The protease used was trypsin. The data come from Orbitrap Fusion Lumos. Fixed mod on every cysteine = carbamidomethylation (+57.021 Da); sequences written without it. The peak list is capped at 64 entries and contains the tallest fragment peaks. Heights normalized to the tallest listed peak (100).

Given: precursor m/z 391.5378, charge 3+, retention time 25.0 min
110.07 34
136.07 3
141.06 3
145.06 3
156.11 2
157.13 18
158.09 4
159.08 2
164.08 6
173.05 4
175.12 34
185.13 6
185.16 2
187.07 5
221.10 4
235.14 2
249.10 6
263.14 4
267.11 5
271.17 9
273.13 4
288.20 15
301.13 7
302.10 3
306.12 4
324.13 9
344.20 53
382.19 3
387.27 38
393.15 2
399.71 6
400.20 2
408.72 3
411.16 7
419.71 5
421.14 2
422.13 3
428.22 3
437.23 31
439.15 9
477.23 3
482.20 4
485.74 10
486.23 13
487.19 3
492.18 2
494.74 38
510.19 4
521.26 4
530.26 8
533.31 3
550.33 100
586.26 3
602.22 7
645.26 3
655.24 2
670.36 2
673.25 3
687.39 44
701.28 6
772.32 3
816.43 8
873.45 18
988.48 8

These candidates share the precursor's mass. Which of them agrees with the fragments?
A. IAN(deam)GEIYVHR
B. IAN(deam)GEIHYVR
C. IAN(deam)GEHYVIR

Candidate C.

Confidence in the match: 0.99
Fragment assignments:
immonium H: 110.07
immonium Y: 136.07
int. N(deam)G-CO: 145.06
a2: 157.13
y1-NH3: 158.09
int. AN(deam)-CO: 159.08
int. N(deam)G: 173.05
y1: 175.12
b2: 185.13
int. AN(deam): 187.07
int. YV-CO: 235.14
int. EH-H2O: 249.10
int. YV: 263.14
int. EH: 267.11
y2-NH3: 271.17
int. HY-CO: 273.13
y2: 288.20
int. HY: 301.13
int. N(deam)GE: 302.10
int. GEH-H2O: 306.12
int. GEH: 324.13
y5^2: 344.20
y3: 387.27
y6-H2O^2: 399.71
int. HYV: 400.20
y6^2: 408.72
y7-H2O^2: 428.22
y7^2: 437.23
int. N(deam)GEH: 439.15
y8-H2O^2: 485.74
y8-NH3^2: 486.23
int. GEHY: 487.19
y8^2: 494.74
y9-H2O^2: 521.26
y9^2: 530.26
y4-NH3: 533.31
y4: 550.33
y5-NH3: 670.36
y5: 687.39
y6: 816.43
y7: 873.45
y8: 988.48